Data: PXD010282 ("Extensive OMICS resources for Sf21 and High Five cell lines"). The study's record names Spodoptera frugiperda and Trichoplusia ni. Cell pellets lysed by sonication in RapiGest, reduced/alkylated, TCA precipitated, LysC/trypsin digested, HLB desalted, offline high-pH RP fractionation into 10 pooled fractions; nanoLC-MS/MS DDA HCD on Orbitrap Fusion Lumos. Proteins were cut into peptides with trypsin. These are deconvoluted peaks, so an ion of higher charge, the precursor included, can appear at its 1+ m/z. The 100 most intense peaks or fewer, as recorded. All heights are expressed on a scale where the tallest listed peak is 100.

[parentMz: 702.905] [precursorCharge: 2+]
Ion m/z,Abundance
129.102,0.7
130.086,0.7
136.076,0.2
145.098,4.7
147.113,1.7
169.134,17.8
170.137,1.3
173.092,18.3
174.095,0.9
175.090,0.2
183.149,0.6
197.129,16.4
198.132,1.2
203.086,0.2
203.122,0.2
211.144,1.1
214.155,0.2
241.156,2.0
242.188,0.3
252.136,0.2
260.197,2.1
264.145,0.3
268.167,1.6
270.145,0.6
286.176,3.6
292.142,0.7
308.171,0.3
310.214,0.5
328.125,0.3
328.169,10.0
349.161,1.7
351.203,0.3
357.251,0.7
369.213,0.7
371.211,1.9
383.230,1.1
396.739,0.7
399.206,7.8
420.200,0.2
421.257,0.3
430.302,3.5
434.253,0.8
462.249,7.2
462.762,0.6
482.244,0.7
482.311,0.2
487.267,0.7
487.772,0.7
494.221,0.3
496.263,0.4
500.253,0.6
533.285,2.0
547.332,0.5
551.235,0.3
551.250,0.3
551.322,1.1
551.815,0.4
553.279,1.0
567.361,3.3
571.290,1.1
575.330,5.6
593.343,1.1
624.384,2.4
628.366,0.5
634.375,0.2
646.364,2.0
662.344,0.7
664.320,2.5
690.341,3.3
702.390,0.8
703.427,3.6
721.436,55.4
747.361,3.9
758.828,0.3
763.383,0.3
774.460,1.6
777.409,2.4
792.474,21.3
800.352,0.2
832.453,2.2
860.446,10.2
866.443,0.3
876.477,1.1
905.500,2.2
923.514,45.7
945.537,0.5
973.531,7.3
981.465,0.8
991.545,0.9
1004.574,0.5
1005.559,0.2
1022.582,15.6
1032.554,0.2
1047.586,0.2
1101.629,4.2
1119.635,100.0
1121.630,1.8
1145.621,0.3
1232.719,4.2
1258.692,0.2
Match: TAIPVMAPGHGIIK (high)
Modifications: none | Formula: C64H109N17O16S | Matched intensity: 83% | Backbone bonds with an ion: 11 of 13 | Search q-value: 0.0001 | Measured neutral mass: 1403.795 Da
Peak labels: 147.11 (y1); 260.20 (y2); 430.30 (y4); 567.36 (y5); 624.38 (y6); 721.44 (y7); 792.47 (y8); 396.74 (y8++); 923.51 (y9); 1022.58 (y10); 1119.64 (y11); 1232.72 (y12); 173.09 (b2); 286.18 (b3); 383.23 (b4); 1145.62 (b12); 1258.69 (b13); 129.10 (y1-H2O); 130.09 (y1-NH3); 242.19 (y2-H2O); 1005.56 (y10-NH3); 268.17 (b3-H2O); 145.10 (a2); 169.13 (PV-CO internal); 175.09 (MA-CO internal); 183.15 (IP-CO internal); 197.13 (PV internal); 203.09 (MA internal); 211.14 (IP internal); 292.14 (PGH internal); 308.17 (HGI internal); 310.21 (IPV internal); 328.17 (PVM internal); 349.16 (PGHG internal); 399.21 (PVMA internal); 421.26 (HGII internal); 462.25 (PGHGI internal); 496.26 (PVMAP internal); 553.28 (PVMAPG internal); 575.33 (PGHGII internal); 170.14 (PV-CO internal isotope); 174.10 (b2 isotope); 198.13 (PV internal isotope)